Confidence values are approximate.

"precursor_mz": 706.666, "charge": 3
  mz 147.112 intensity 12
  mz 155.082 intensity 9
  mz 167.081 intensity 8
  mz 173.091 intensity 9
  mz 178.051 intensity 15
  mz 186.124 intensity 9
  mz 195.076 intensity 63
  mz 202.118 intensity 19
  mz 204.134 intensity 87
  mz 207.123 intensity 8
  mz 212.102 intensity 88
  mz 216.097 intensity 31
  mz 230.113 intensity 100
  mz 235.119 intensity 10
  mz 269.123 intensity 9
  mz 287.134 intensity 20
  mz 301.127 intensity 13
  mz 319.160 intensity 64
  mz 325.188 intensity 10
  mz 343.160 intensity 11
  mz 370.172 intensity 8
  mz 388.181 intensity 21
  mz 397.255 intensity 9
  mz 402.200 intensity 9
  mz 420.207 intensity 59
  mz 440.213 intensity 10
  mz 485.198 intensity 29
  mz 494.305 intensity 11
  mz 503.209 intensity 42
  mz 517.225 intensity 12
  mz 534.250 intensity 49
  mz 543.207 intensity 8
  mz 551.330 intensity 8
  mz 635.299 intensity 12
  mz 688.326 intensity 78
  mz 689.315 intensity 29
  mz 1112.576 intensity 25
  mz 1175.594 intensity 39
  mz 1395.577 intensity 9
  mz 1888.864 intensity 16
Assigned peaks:
- y1+, 147.112
- a2+, 202.118
- b2-H2O+, 212.102
- b2+, 230.113
- PNL internal, 325.188
- NLD internal, 343.160
- y3+, 397.255
- PNLD internal, 440.213
- y4+, 494.305
- y9+, 1175.594
- y15+, 1888.864
Sequences that fit:
* TQPNLDNC(cam)PFH(cam)DQPHLK | very weak, 25%
* TQPNLDNC(cam)PFHD(cam)QPHLK | very weak, 5%

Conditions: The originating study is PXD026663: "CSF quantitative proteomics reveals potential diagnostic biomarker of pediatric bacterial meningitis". Taxon: Homo sapiens. CSF 50 ul, RapigestSF denaturation, DTT reduction, IAM alkylation, overnight trypsin digestion, desalting; nanoLC (EASY-nLC 1000) Q Exactive Plus, 120 min gradient, DDA HCD. The digest was prepared with trypsin. Fragments with a clear isotope pattern were recalculated as singly charged ions.